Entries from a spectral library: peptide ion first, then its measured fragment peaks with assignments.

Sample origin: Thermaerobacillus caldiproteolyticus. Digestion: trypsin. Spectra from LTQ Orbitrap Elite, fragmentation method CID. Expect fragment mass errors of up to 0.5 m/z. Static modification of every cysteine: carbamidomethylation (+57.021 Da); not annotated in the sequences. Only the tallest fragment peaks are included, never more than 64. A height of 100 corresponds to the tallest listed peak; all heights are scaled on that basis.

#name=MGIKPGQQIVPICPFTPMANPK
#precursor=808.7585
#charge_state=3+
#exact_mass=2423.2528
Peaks
'371.09' '8'
'420.83' '2' b8++
'430.21' '3' b4
'463.33' '4'
'469.04' '2'
'477.25' '5' b9++
'501.92' '5'
'512.93' '4'
'518.26' '2'
'524.24' '3'
'527.02' '11' b10++
'573.05' '2'
'581.79' '19' y10++
'582.53' '6'
'606.41' '3'
'623.31' '8' b12-NH3++ or b12-H2O++
'624.31' '3'
'632.60' '2'
'652.32' '3'
'655.32' '2'
'657.30' '13' y6
'658.33' '3' y6 isotope
'672.30' '5'
'687.08' '100' y12++
'698.11' '4'
'708.65' '3'
'712.17' '12' b13++
'736.56' '9' y13++
'746.30' '2'
'751.40' '8' b14-H2O++
'752.33' '2'
'758.44' '4' y7
'791.33' '2'
'800.37' '3'
'825.37' '3'
'840.40' '7' b8
'841.47' '3' b8 isotope
'870.39' '5'
'871.44' '2'
'884.89' '3'
'905.46' '3' y8
'924.44' '4'
'925.42' '2'
'953.44' '10' b9
'954.43' '4' b9 isotope
'997.94' '4' y18++
'998.57' '4'
'1002.50' '50' y9
'1003.51' '21' y9 isotope
'1004.68' '5'
'1052.57' '64' b10
'1053.56' '29' b10 isotope
'1054.71' '6'
'1080.58' '4'
'1081.57' '3'
'1162.54' '14' y10
'1163.57' '7' y10 isotope
'1262.69' '5' b12
'1263.72' '3' b12 isotope
'1372.65' '33' y12
'1373.71' '22' y12 isotope
'1374.68' '6'
'1422.75' '3' b13
'1423.78' '2' b13 isotope
Match confidence: 0.99

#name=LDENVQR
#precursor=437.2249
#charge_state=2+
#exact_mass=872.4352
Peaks
'159.01' '4'
'175.07' '23' y1
'183.07' '21'
'185.11' '2'
'186.96' '11'
'201.05' '15' a2
'229.07' '41' b2
'230.02' '5'
'258.19' '3'
'286.05' '21' y2-NH3
'287.05' '6'
'303.13' '41' y2
'304.12' '6'
'323.12' '4' y5++
'327.22' '4'
'343.46' '18'
'358.15' '12' b3
'359.16' '3' b3 isotope
'371.20' '4'
'372.07' '3'
'396.86' '3'
'399.11' '8'
'402.22' '16' y3
'403.36' '3' y3 isotope
'411.26' '3'
'414.88' '3'
'418.77' '5'
'419.98' '17'
'427.25' '3'
'427.93' '10'
'428.57' '55' p-H2O++
'429.40' '3'
'454.23' '3' b4-H2O
'455.24' '8' b4-NH3
'458.16' '3'
'472.15' '6' b4
'473.29' '40'
'474.25' '18'
'475.25' '4'
'516.27' '35' y4
'517.25' '9' y4 isotope
'526.19' '3'
'536.17' '5'
'553.27' '4' b5-H2O
'554.24' '6' b5-NH3
'571.22' '15' b5
'572.41' '4' b5 isotope
'586.42' '21'
'587.38' '12'
'588.37' '3'
'627.28' '4' y5-H2O
'628.35' '6' y5-NH3
'645.33' '100' y5
'646.32' '25' y5 isotope
'681.27' '3' b6-H2O
'682.23' '5' b6-NH3
'685.46' '14'
'686.44' '11'
'688.33' '3'
'699.29' '7' b6
'700.43' '3' b6 isotope
'743.34' '4' y6-NH3
'760.34' '30' y6
'761.35' '8' y6 isotope
Match confidence: 0.99

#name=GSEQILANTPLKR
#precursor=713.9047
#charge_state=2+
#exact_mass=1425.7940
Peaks
'240.05' '6'
'353.09' '6'
'384.22' '8' b4-H2O
'402.33' '5' b4
'454.22' '5'
'455.20' '5'
'462.22' '5'
'466.31' '5'
'470.23' '9'
'480.26' '15'
'487.23' '6' a5
'497.25' '11' b5-H2O
'498.25' '8'
'513.39' '43' y4
'514.30' '12' y4 isotope
'515.20' '17' b5
'516.24' '6' b5 isotope
'568.66' '20'
'577.34' '8' y10++
'577.98' '8'
'583.28' '9'
'593.41' '6'
'600.35' '6' a6
'610.33' '8' b6-H2O
'611.31' '6'
'614.37' '27' y5
'615.43' '7' y5 isotope
'619.43' '8'
'624.00' '7'
'628.37' '13' b6
'633.19' '9'
'635.26' '5'
'642.13' '12' y11++
'670.41' '11'
'671.33' '8'
'678.24' '6'
'681.39' '9' b7-H2O
'682.47' '8'
'683.67' '8'
'691.25' '7'
'692.18' '12'
'695.51' '19'
'696.44' '38'
'697.38' '11'
'699.43' '14' b7
'704.21' '17'
'705.19' '79' p-H2O++
'706.30' '5'
'728.52' '48' y6
'729.49' '17' y6 isotope
'782.50' '12' y7-NH3
'783.54' '6' y7-NH3 isotope
'799.52' '100' y7
'800.52' '41' y7 isotope
'894.64' '5' y8-H2O
'895.55' '9' y8-NH3
'896.55' '11' b9-H2O
'897.50' '12' b9-NH3
'910.48' '7'
'912.59' '96' y8
'913.61' '41' y8 isotope
'914.57' '10'
'1025.74' '23' y9
'1026.75' '14' y9 isotope
Match confidence: 0.99

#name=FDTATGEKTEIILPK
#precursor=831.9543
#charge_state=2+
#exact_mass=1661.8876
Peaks
'244.09' '24' y2
'346.26' '5' b3-H2O
'357.17' '12' y3
'358.08' '6'
'417.13' '5' b4-H2O
'470.42' '5' y4
'473.19' '5'
'539.33' '5'
'575.63' '6'
'583.51' '13' y5
'615.01' '13' y11++
'631.48' '5'
'650.70' '8' y12++
'691.72' '7'
'692.52' '12'
'698.42' '10'
'699.49' '7'
'700.88' '56' y13++
'701.51' '48'
'702.16' '7'
'704.31' '9' b7-H2O
'722.36' '7' b7
'732.10' '8'
'758.58' '7' y14++
'759.36' '5'
'788.57' '5'
'796.65' '5'
'800.24' '9'
'801.09' '9'
'809.85' '11'
'810.87' '9'
'813.51' '18' y7
'814.63' '44'
'823.16' '56' p-H2O++
'873.62' '5'
'884.57' '9'
'941.60' '17' y8
'942.67' '8' y8 isotope
'985.70' '9'
'986.63' '8'
'1070.66' '7' y9
'1080.63' '12' b10
'1081.51' '6' b10 isotope
'1127.68' '26' y10
'1128.65' '16' y10 isotope
'1129.70' '7'
'1157.60' '10'
'1158.78' '7'
'1175.56' '5' b11-H2O
'1193.76' '14' b11
'1194.65' '13' b11 isotope
'1228.73' '14' y11
'1229.72' '14'
'1230.92' '5'
'1288.70' '7' b12-H2O
'1306.75' '29' b12
'1307.66' '24' b12 isotope
'1308.64' '6'
'1401.73' '28' b13-H2O
'1402.90' '21' b13-H2O isotope
'1403.95' '6'
'1419.71' '100' b13
'1420.69' '71' b13 isotope
'1421.68' '30'
Match confidence: 0.99

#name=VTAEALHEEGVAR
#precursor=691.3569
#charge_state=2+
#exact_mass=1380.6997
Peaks
'242.04' '12'
'272.05' '10' b3
'276.08' '21'
'286.10' '10'
'330.11' '12'
'339.17' '21'
'340.11' '13'
'361.14' '9'
'373.14' '11' a4
'389.17' '9'
'399.17' '24' y7++
'402.19' '19' y4
'416.19' '9'
'428.22' '73'
'429.21' '47'
'445.21' '12'
'446.20' '10'
'456.13' '12'
'472.18' '12' b5
'473.17' '44'
'474.18' '33'
'486.22' '10'
'487.20' '12'
'489.25' '11'
'490.29' '30'
'491.29' '18'
'508.24' '12'
'509.20' '13'
'526.18' '11'
'531.27' '23' y5
'540.33' '9'
'544.25' '16'
'546.63' '11'
'555.87' '9' y10++
'562.23' '10'
'585.24' '12' b6
'591.46' '48' y11++
'601.27' '37'
'602.26' '44'
'626.81' '16'
'642.05' '31' y12++
'646.92' '18'
'655.36' '19'
'656.37' '26'
'657.34' '24'
'660.34' '51' y6
'661.49' '16' y6 isotope
'672.39' '77'
'673.36' '80'
'674.35' '62'
'681.49' '17'
'682.29' '22' p-H2O++
'683.04' '22'
'722.37' '17' b7
'797.40' '100' y7
'798.36' '41' y7 isotope
'851.43' '10' b8
'910.49' '39' y8
'911.44' '15' y8 isotope
'924.37' '16'
'980.45' '11' b9
'981.50' '34' y9
'982.55' '11' y9 isotope
'1181.80' '12'
Match confidence: 0.99

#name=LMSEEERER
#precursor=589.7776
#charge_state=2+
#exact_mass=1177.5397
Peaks
'169.14' '18'
'175.23' '16' y1
'217.09' '42' a2
'245.13' '10' b2
'286.11' '16' y2-H2O or y4-H2O++
'287.15' '6'
'295.10' '9' y4++
'304.16' '19' y2 or a3
'314.16' '8' b3-H2O
'332.12' '7' b3
'346.19' '16'
'347.23' '9'
'350.61' '8'
'359.69' '23' y5++
'371.22' '7'
'415.25' '15'
'424.26' '7' y6++
'433.16' '11'
'442.17' '11'
'443.19' '20' b4-H2O
'458.46' '6'
'459.28' '11'
'460.27' '46' y3
'461.30' '13'
'467.77' '35' y7++
'524.65' '8'
'529.26' '7'
'533.27' '34' y8++
'533.88' '6'
'554.06' '11'
'559.80' '6'
'567.38' '6'
'569.17' '6'
'571.39' '56'
'572.29' '55'
'573.16' '23'
'575.00' '8'
'580.81' '82' p-H2O++
'581.52' '30'
'683.36' '6'
'701.39' '25' b6-H2O or y5-NH3
'718.38' '11' y5
'719.32' '8' b6
'787.70' '8'
'821.38' '6'
'830.39' '14' y6-NH3
'874.43' '29'
'875.41' '28'
'876.34' '6'
'892.46' '7'
'899.34' '6'
'900.44' '7'
'917.46' '100' y7-NH3
'918.41' '33' y7-NH3 isotope
'934.47' '22' y7
'935.47' '11' y7 isotope
'976.48' '15' a8
'977.50' '8'
'1004.46' '66' b8
'1005.48' '28' b8 isotope
'1022.50' '23'
'1023.87' '18'
'1048.48' '12' y8-NH3
'1049.52' '7' y8-NH3 isotope
Match confidence: 0.99